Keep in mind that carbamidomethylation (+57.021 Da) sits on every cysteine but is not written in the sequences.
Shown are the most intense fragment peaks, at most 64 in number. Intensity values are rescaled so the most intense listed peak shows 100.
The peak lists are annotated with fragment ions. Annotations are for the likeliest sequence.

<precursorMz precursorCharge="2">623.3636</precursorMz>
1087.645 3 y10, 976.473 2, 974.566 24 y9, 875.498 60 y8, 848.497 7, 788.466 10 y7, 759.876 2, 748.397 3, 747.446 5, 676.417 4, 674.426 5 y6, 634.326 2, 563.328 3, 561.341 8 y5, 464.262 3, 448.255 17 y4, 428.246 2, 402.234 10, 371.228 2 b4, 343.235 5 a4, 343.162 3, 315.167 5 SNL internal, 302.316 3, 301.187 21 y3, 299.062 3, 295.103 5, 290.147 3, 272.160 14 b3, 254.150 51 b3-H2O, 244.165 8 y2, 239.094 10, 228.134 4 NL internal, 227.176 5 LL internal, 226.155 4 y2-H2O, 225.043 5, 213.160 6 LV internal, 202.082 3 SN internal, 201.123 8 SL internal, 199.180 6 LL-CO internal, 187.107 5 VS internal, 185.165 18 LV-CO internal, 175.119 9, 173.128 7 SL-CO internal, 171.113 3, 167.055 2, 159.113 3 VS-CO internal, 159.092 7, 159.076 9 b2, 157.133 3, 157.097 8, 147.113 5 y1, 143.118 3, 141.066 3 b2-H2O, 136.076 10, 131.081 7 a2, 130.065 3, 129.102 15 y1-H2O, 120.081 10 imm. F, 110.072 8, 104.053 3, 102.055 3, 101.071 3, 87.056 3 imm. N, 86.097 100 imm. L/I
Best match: ASLVSNLLFGPK - 99%
Formula: C58H96N14O16
Theoretical neutral mass: 1244.7129 Da
Precursor error: -0.2 ppm
Bonds covered: 10 of 11
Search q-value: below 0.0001
Observed mass: 1244.713 Da
Order taken from the database: A1-S2

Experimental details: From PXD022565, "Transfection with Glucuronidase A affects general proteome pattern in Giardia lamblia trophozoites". Origin (species): Giardia duodenalis assemblage B. Sample details: strain: WBC6; material: trophozoites; genotype: wild type (untransfected); medium: modified TYI-S-33. Protein digestion was performed with trypsin. The spectra come from Q Exactive HF, and fragmentation was by HCD.